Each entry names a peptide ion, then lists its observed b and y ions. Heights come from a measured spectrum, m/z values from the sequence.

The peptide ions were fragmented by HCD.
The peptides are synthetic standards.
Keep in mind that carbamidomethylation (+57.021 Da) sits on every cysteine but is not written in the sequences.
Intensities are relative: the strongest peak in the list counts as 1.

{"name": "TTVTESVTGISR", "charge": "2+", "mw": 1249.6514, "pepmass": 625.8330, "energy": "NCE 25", "x": [203.103,262.151,302.171,403.219,432.257,475.251,524.785,532.261,533.304,575.309,619.293,632.373,719.405,848.447,949.495,1048.563], "intensity": [0.28,0.10,0.06,0.10,0.16,0.04,0.09,0.04,0.35,0.03,0.03,0.18,0.58,0.49,1.00,0.48], "label": ["b(2)","y(2)","b(3)","b(4)","y(4)","y(9)++","y(10)++","b(5)","y(5)","y(11)++","b(6)","y(6)","y(7)","y(8)","y(9)","y(10)"]}

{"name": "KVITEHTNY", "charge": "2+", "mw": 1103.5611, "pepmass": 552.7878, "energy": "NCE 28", "x": [182.081,228.171,296.124,341.255,397.172,405.229,462.251,534.231,663.273,708.404,764.321,809.452,877.405,976.473], "intensity": [0.29,0.19,0.19,0.13,0.08,0.10,0.53,0.18,0.09,0.22,0.43,0.20,1.00,0.48], "label": ["y(1)","b(2)","y(2)","b(3)","y(3)","b(7)++","b(8)++","y(4)","y(5)","b(6)","y(6)","b(7)","y(7)","y(8)"]}

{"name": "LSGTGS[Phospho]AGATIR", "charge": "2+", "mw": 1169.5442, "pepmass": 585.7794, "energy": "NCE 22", "x": [175.119,201.123,258.145,288.203,359.193,389.251,416.214,457.211,460.288,485.721,517.309,529.237,588.346,755.345,782.308,812.366,913.414,970.435,1057.467], "intensity": [0.19,0.48,0.07,0.09,0.27,0.23,0.06,0.12,0.09,0.97,0.57,1.00,0.29,0.17,0.03,0.40,0.15,0.53,0.18], "label": ["y(1)","b(2)","b(3)","y(2)","b(4)","y(3)","b(5)","y(9)++","y(4)","y(10)++","y(5)","y(11)++","y(6)","y(7)","b(9)","y(8)","y(9)","y(10)","y(11)"]}

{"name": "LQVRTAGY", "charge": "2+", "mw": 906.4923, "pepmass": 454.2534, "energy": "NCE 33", "x": [182.081,239.103,242.150,249.163,567.289,666.357,726.426,794.416], "intensity": [0.59,0.13,0.21,0.05,0.22,1.00,0.21,0.46], "label": ["y(1)","y(2)","b(2)","b(4)++","y(5)","y(6)","b(7)","y(7)"]}

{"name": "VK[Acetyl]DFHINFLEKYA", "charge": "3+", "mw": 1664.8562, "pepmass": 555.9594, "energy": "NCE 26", "x": [253.118,270.181,335.171,381.213,385.208,391.713,442.729,448.735,499.271,510.256,522.269,532.277,567.801,578.811,623.340,641.335,643.332,669.336,698.848,707.380,770.408,782.420,783.901,788.912,884.451,896.462,997.535,1043.531,1156.615,1285.658], "intensity": [0.37,0.26,0.34,0.15,0.16,0.17,0.01,0.30,0.05,0.14,0.22,0.19,0.11,0.07,0.13,0.30,0.09,0.39,0.82,0.04,0.15,0.06,1.00,0.05,0.26,0.08,0.07,0.12,0.12,0.21], "label": ["y(2)","b(2)","b(5)++","y(3)","b(3)","b(6)++","y(7)++","b(7)++","y(8)++","y(4)","b(8)++","b(4)","y(9)++","b(9)++","y(5)","y(10)++","b(10)++","b(5)","y(11)++","b(11)++","y(6)","b(6)","y(12)++","b(12)++","y(7)","b(7)","y(8)","b(8)","b(9)","b(10)"]}

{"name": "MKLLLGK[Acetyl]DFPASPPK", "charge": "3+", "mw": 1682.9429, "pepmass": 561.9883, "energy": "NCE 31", "x": [147.113,244.166,260.143,298.674,341.218,372.208,373.227,413.765,428.250,471.278,486.311,499.287,514.774,596.340,599.395,599.827,656.416,743.409,776.958,826.522,858.436,941.549,1028.541,1085.563,1088.617,1198.647], "intensity": [0.03,0.13,0.09,0.40,0.81,0.04,0.08,0.01,0.21,0.07,0.15,0.14,0.03,1.00,0.14,0.03,0.03,0.17,0.06,0.06,0.27,0.28,0.01,0.05,0.08,0.01], "label": ["y(1)","y(2)","b(2)","y(6)++","y(3)","y(7)++","b(3)","b(7)++","y(4)","b(8)++","b(4)","y(5)","y(9)++","y(6)","b(5)","y(11)++","b(6)","y(7)","y(14)++","b(7)","y(8)","b(8)","y(9)","y(10)","b(9)","y(11)"]}